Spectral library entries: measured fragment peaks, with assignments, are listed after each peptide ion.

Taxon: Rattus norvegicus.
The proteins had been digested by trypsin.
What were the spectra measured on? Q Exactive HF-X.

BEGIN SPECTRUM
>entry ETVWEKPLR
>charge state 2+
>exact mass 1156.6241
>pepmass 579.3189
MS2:
928.490 ... 20
927.540 ... 22 = y7
828.470 ... 100 = y6
813.460 ... 63
811.440 ... 11 = y6-NH3
797.460 ... 21
796.440 ... 7
795.450 ... 21
716.400 ... 10
700.410 ... 5
642.390 ... 80 = y5
642.270 ... 4
626.290 ... 6
602.360 ... 7
594.290 ... 6
586.360 ... 10
584.340 ... 6
570.320 ... 26 = parent-H2O²⁺
516.240 ... 6 = b4
514.800 ... 6 = y8²⁺
513.350 ... 62 = y4
498.230 ... 12 = b4-H2O
489.270 ... 10
473.280 ... 25
464.770 ... 7
464.280 ... 19 = y7²⁺
456.260 ... 7
414.740 ... 40 = y6²⁺
407.230 ... 16
406.230 ... 9 = y6-NH3²⁺
399.230 ... 6
398.720 ... 7
395.200 ... 5
385.260 ... 44 = y3
375.220 ... 4
357.070 ... 7
345.230 ... 15
341.180 ... 5
340.200 ... 6
330.170 ... 14 = b3
326.130 ... 10
325.190 ... 7
316.130 ... 9 = internal-WE
312.160 ... 24 = b3-H2O
294.140 ... 8
286.150 ... 9
284.160 ... 5
274.190 ... 9
266.150 ... 4
262.140 ... 14
240.130 ... 10
240.100 ... 6
231.100 ... 21 = b2
229.120 ... 5
227.100 ... 4
213.110 ... 6
213.090 ... 46 = b2-H2O
212.100 ... 27
211.110 ... 24
209.090 ... 6
203.100 ... 13 = a2
202.130 ... 8
202.080 ... 5
201.120 ... 55
END SPECTRUM
Match probability: 0.99

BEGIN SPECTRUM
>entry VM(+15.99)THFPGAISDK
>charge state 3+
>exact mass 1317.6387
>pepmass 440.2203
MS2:
834.420 ... 7 = y8
830.490 ... 20
803.750 ... 3
766.410 ... 6
717.400 ... 48
709.380 ... 3
687.370 ... 26 = y7
669.350 ... 3 = y7-H2O
632.280 ... 4 = b5
615.830 ... 5
610.790 ... 4
604.280 ... 5
590.310 ... 21 = y6
587.320 ... 4
584.540 ... 3
554.340 ... 23
533.290 ... 6 = y5
533.210 ... 3
485.220 ... 12 = b4
468.240 ... 3
462.250 ... 7 = y4
458.310 ... 3
457.220 ... 8 = a4
426.250 ... 100
421.220 ... 4 = b4-CH4SO
409.220 ... 14
408.230 ... 8
400.180 ... 9
386.190 ... 3
372.190 ... 11
366.210 ... 10
355.160 ... 4
349.170 ... 22 = y3
348.160 ... 7 = b3
344.190 ... 12 = y7²⁺
343.160 ... 12
341.220 ... 6
339.200 ... 4 = internal-PGAI
329.190 ... 19
329.110 ... 3
312.170 ... 4
311.210 ... 6
292.160 ... 9
287.100 ... 14
285.130 ... 4
277.670 ... 3
270.140 ... 5
269.160 ... 7
262.140 ... 7 = y2
260.090 ... 6
259.100 ... 3
257.140 ... 4
249.160 ... 4
239.110 ... 8
230.080 ... 28
229.110 ... 4
228.130 ... 6
226.120 ... 12
221.100 ... 4
214.740 ... 10
213.630 ... 7
211.120 ... 4
201.120 ... 3
200.140 ... 9
END SPECTRUM
Match probability: 0.99

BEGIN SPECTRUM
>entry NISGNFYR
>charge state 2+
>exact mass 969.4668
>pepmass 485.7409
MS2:
866.410 ... 15
856.420 ... 3 = y7
796.410 ... 2
783.390 ... 3
768.430 ... 3
760.430 ... 3
743.350 ... 100 = y6
725.340 ... 5 = y6-H2O
697.370 ... 3
656.310 ... 20 = y5
639.280 ... 2 = y5-NH3
599.290 ... 2 = y4
598.260 ... 3
597.370 ... 3
595.320 ... 7
530.300 ... 3
529.290 ... 25
524.220 ... 2
468.230 ... 4 = y3-NH3
458.300 ... 3
443.250 ... 3
442.240 ... 16
433.710 ... 2
406.170 ... 3 = internal-SGNF
388.160 ... 2
378.180 ... 3
370.260 ... 4
369.220 ... 7
340.190 ... 7
338.180 ... 6 = y2
327.210 ... 2
321.150 ... 6 = y2-NH3
320.510 ... 2
298.160 ... 4
283.140 ... 3
281.110 ... 2
260.200 ... 19
259.100 ... 8 = internal-SGN
251.150 ... 2
242.190 ... 3
230.150 ... 3
229.130 ... 2
228.130 ... 9 = b2
227.100 ... 15
217.080 ... 3
211.110 ... 4 = b2-NH3
201.140 ... 3
200.140 ... 72 = a2
END SPECTRUM
Match probability: 0.99

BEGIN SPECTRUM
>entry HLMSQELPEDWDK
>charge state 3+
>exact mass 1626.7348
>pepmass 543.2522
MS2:
1257.660 ... 9
1007.520 ... 22
1006.520 ... 17
905.500 ... 10
891.480 ... 10
869.450 ... 17
814.440 ... 15
789.340 ... 100 = y6
756.370 ... 19
726.320 ... 76 = b6
717.390 ... 10
699.370 ... 12
698.330 ... 15 = a6
692.290 ... 19 = y5
682.340 ... 13
643.230 ... 25 = internal-PEDWD
629.330 ... 52
628.830 ... 31
628.310 ... 12
615.340 ... 18
614.830 ... 15
597.280 ... 32 = b5
588.350 ... 44
579.270 ... 16 = b5-H2O
576.800 ... 11
572.790 ... 56
572.290 ... 49
571.320 ... 36
563.240 ... 28 = y4
558.290 ... 17
515.220 ... 16
512.280 ... 9
500.210 ... 17
486.250 ... 16
469.220 ... 15 = b4
460.290 ... 71
451.210 ... 15 = b4-H2O
448.220 ... 28 = y3
395.680 ... 10
395.170 ... 28 = y6²⁺
382.190 ... 20 = b3
364.180 ... 27 = b3-H2O
355.160 ... 10
353.170 ... 11
352.160 ... 56
347.200 ... 89
342.130 ... 39 = internal-PED
330.180 ... 12
324.160 ... 30
313.190 ... 14
296.160 ... 9
285.670 ... 11
276.170 ... 18
262.140 ... 15 = y2
259.140 ... 16
254.100 ... 16
253.090 ... 98
251.150 ... 55 = b2
244.170 ... 15
241.080 ... 12
236.070 ... 12
227.100 ... 28
225.100 ... 10
223.160 ... 25
END SPECTRUM
Match probability: 0.99

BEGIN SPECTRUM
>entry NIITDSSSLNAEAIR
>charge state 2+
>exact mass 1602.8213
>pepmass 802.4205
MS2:
1376.700 ... 31 = y13
1318.660 ... 11
1317.640 ... 15
1263.620 ... 70 = y12
1246.590 ... 5 = y12-NH3
1245.620 ... 6 = b12
1221.550 ... 21
1216.600 ... 12
1199.570 ... 11
1162.560 ... 27 = y11
1134.530 ... 9
1088.540 ... 36
1070.530 ... 6
1047.550 ... 29 = y10
1003.480 ... 9
975.550 ... 6
959.490 ... 65
874.460 ... 8
873.480 ... 15 = y8
857.410 ... 7
813.420 ... 31
812.430 ... 74
786.450 ... 9 = y7
755.400 ... 42
746.370 ... 18
673.360 ... 9 = y6
644.290 ... 5
626.290 ... 5
600.280 ... 5
559.280 ... 67
542.260 ... 10
520.280 ... 5
515.260 ... 5 = y10-H2O²⁺
498.220 ... 7
497.230 ... 5
488.280 ... 6 = y4
480.210 ... 7
387.190 ... 11
369.180 ... 11
359.240 ... 11 = y3
359.160 ... 16
358.140 ... 4
347.200 ... 34
341.220 ... 21 = b3
314.130 ... 5
311.170 ... 6
300.140 ... 10
299.170 ... 5 = internal-LNA
288.200 ... 5 = y2
286.180 ... 6
286.140 ... 13
268.170 ... 26
258.140 ... 7
258.110 ... 9
254.150 ... 6
241.120 ... 10
230.110 ... 21
229.100 ... 5
228.130 ... 73 = b2
228.110 ... 6
215.140 ... 12
212.100 ... 8
201.120 ... 11
200.140 ... 100 = a2
END SPECTRUM
Match probability: 0.99

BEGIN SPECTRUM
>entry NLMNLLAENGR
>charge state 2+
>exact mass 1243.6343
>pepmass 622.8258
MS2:
1143.570 ... 10
1140.570 ... 6
1086.550 ... 6
1042.530 ... 4
1028.480 ... 3
1017.510 ... 64 = y9
1000.490 ... 7 = y9-NH3
895.460 ... 4
894.460 ... 3
890.430 ... 12
888.470 ... 5
886.470 ... 69 = y8
869.450 ... 8 = y8-NH3
841.480 ... 6
795.380 ... 5
772.430 ... 28 = y7
743.370 ... 8
669.330 ... 4
659.350 ... 70 = y6
656.330 ... 5
642.320 ... 4 = y6-NH3
586.300 ... 7 = b5
572.290 ... 4
569.280 ... 5 = b5-NH3
546.260 ... 63 = y5
543.780 ... 3
541.280 ... 4
529.240 ... 4 = y5-NH3
476.240 ... 3
475.230 ... 17 = y4
473.210 ... 5 = b4
472.260 ... 3 = internal-LMNL
458.200 ... 3 = y4-NH3
456.190 ... 6 = b4-NH3
428.200 ... 3
427.230 ... 5
369.160 ... 5
360.180 ... 4
359.170 ... 32 = b3
346.180 ... 21 = y3
342.150 ... 4 = b3-NH3
341.220 ... 4
341.160 ... 5 = b3-H2O
329.160 ... 7 = y3-NH3
326.240 ... 5
324.140 ... 4
314.150 ... 3
300.140 ... 5
296.200 ... 6
260.200 ... 5
254.150 ... 4
246.090 ... 14 = internal-MN
232.140 ... 5 = y2
229.140 ... 3
228.130 ... 48 = b2
227.180 ... 5
217.140 ... 3
213.570 ... 2
213.540 ... 3
213.160 ... 18
211.110 ... 3 = b2-NH3
201.140 ... 8
201.120 ... 4
200.140 ... 100 = a2
END SPECTRUM
Match probability: 0.99